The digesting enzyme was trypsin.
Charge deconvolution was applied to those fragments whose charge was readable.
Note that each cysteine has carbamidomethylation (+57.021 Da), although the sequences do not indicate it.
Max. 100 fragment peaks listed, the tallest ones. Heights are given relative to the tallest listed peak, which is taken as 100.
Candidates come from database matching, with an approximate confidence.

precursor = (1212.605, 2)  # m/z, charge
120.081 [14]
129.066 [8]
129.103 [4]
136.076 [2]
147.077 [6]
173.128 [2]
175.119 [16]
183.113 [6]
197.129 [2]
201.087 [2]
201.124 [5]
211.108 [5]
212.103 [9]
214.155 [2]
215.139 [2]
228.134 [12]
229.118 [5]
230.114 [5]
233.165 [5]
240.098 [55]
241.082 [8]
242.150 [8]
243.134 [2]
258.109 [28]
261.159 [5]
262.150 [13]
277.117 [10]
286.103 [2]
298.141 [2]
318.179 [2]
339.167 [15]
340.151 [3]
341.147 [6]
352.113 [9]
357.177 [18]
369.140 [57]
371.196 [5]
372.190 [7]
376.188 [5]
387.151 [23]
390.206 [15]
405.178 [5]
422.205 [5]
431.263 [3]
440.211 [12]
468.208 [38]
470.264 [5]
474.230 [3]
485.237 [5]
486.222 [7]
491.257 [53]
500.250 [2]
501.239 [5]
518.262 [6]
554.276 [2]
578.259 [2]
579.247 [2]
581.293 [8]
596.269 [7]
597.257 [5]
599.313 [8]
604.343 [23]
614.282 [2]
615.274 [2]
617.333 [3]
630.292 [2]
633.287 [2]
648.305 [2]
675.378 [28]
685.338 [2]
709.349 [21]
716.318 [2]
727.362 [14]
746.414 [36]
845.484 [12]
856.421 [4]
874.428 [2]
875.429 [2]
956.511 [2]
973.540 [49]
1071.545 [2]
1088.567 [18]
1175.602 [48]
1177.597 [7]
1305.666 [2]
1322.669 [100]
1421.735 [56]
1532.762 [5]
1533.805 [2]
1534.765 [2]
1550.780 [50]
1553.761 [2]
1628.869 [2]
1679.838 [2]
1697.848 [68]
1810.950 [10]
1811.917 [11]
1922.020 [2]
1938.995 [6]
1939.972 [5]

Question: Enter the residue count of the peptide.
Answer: Number of residues: 21.

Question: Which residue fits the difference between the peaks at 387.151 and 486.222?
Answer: Between the peaks lies a gap of 99.071, matching valine (V), for which the residue mass is 99.068.

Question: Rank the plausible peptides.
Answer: EQEVQLFEVFSDQVAAITQSR
Probability correct: 0.99

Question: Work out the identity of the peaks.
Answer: 1322.67 [y12] | 1697.85 [y15] | 369.14 [b3-H2O] | 1421.74 [y13] | 240.10 [b2-H2O] | 491.26 [y4] | 1550.78 [y14] | 973.54 [y9] | 1175.60 [y11] | 468.21 [b4-H2O] | 746.41 [y7] | 675.38 [y6] | 258.11 [b2] | 387.15 [b3] | 604.34 [y5] | 709.35 [b6-H2O] | 1088.57 [y10] | 357.18 [internal QEV] | 175.12 [y1] | 339.17 [internal QEV-H2O] | 390.21 [y3] | 727.36 [b6] | 120.08 [imm. F] | 262.15 [y2] | 228.13 [internal VQ] | 845.48 [y8] | 277.12 [internal FE] | 241.08 [b2-NH3] | 242.15 [internal QL] | 596.27 [b5-H2O] | 486.22 [b4] | 518.26 [internal QLFE] | 1939.00 [y17] | 201.12 [internal EV-CO] | 597.26 [b5-NH3] | 261.16 [internal LF] | 230.11 [a2] | 233.17 [internal LF-CO] | 211.11 [internal EV-H2O] | 485.24 [internal QEVQ] | 229.12 [internal EV] | 376.19 [internal FEV] | 1532.76 [y14-H2O] | 470.26 [internal EVQL] | 856.42 [b7-H2O] | 474.23 [y4-NH3] | 214.16 [internal QL-CO] | 614.28 [b5] | 956.51 [y9-NH3] | 1071.55 [y10-NH3] | 197.13 [internal IT-H2O] | 874.43 [b7] | 215.14 [internal IT] | 1679.84 [y15-H2O]

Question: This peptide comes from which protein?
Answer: Vacuolar protein sorting-associated protein 35 (LOC118277349, A0A9R0DG44, Spodoptera frugiperda), residues 342 to 362; number of other genes with the same peptide: 2.

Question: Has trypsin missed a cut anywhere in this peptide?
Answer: Missed sites: 0.

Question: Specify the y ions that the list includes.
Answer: y1, y2, y3, y4, y5, y6, y7, y8, y9, y10, y11, y12, y13, y14, y15 and y17.

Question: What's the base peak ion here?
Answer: Peak m/z 1322.669 -> y12: the last 12 residues (FSDQVAAITQSR), charge 1+.